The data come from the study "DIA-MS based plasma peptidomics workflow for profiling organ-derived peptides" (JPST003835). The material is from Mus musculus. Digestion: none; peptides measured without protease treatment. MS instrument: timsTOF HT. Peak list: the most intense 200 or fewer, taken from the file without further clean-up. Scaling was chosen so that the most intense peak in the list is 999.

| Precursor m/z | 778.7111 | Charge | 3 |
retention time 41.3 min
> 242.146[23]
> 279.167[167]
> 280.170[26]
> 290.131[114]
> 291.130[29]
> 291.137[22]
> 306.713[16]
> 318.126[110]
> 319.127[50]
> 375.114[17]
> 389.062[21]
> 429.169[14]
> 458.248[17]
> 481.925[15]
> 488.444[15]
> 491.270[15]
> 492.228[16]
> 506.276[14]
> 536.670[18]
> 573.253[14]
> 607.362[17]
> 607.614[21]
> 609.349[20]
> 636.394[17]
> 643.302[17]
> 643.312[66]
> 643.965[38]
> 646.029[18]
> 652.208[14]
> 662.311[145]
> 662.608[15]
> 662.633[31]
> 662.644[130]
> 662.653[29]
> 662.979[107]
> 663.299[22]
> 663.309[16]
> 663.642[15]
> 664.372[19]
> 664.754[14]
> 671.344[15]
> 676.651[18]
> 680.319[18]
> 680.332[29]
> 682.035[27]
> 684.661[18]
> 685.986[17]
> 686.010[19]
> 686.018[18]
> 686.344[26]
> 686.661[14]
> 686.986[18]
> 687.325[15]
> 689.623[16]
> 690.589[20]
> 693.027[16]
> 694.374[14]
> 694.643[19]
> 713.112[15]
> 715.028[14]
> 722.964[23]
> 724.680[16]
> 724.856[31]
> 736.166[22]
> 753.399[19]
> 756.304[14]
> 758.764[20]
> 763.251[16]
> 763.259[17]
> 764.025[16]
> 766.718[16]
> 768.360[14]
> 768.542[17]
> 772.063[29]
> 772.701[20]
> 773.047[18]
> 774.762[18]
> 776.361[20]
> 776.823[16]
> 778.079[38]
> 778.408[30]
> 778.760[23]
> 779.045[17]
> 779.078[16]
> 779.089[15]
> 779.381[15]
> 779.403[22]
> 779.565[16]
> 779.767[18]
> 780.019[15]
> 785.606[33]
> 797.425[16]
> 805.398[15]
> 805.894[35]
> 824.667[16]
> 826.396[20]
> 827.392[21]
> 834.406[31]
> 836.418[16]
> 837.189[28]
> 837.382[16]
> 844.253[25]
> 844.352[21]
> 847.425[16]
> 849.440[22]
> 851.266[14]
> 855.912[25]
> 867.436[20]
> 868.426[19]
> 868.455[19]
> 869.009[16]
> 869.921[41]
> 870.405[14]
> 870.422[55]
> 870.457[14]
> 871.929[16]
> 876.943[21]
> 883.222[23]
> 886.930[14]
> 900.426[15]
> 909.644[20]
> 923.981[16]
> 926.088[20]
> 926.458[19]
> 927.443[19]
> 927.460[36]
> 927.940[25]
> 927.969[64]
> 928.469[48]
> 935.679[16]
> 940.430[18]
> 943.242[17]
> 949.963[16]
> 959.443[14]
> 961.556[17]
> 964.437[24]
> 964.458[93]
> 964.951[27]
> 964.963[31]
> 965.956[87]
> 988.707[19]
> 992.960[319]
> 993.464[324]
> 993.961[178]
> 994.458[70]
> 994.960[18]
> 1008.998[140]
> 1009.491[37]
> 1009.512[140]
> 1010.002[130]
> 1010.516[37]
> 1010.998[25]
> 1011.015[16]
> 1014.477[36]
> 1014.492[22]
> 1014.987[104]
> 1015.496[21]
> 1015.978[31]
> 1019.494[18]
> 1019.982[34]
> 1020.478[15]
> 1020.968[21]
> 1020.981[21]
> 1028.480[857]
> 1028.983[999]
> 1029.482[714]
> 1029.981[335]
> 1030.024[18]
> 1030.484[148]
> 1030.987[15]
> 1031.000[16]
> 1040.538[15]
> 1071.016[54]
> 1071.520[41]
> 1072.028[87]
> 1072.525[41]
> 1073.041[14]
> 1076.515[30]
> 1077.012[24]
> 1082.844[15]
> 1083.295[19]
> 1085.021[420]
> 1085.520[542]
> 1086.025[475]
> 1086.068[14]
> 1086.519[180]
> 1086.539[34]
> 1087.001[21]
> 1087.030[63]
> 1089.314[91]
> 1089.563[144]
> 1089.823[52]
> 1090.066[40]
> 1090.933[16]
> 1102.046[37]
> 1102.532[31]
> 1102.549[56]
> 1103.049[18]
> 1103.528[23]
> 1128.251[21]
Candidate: MWYTSTRGMAPRVNFEGALF
Confidence in the match: 0.90
Modified residues: none | Chemical formula: C106H156N28O28S2 | Mass error: +1.3 ppm | Explained intensity: 58% | Backbone bonds with an ion: 10 of 19 | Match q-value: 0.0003
Peak annotations: 279.167 y2; 280.170 y2 M+1; 290.131 a2; 318.126 b2; 319.127 b2 M+1; 492.228 b8^2+; 772.701 p-18^3+; 826.396 b14^2+; 868.426 y16-17^2+; 876.943 y16^2+; 927.460 y17^2+; 927.969 y17^2+ M+1; 928.469 y17^2+ M+2; 964.458 b16^2+; 964.963 b16^2+ M+1; 992.960 b17^2+; 993.464 b17^2+ M+1; 993.961 b17^2+ M+2; 994.458 b17^2+ M+3; 1008.998 y18^2+; 1028.480 b18^2+; 1028.983 b18^2+ M+1; 1029.482 b18^2+ M+2; 1029.981 b18^2+ M+3; 1076.515 b19-17^2+; 1077.012 b19-17^2+ M+1; 1085.021 b19^2+; 1085.520 b19^2+ M+1; 1086.025 b19^2+ M+2; 1086.519 b19^2+ M+3; 1102.046 y19^2+; 1102.549 y19^2+ M+1; 1103.049 y19^2+ M+2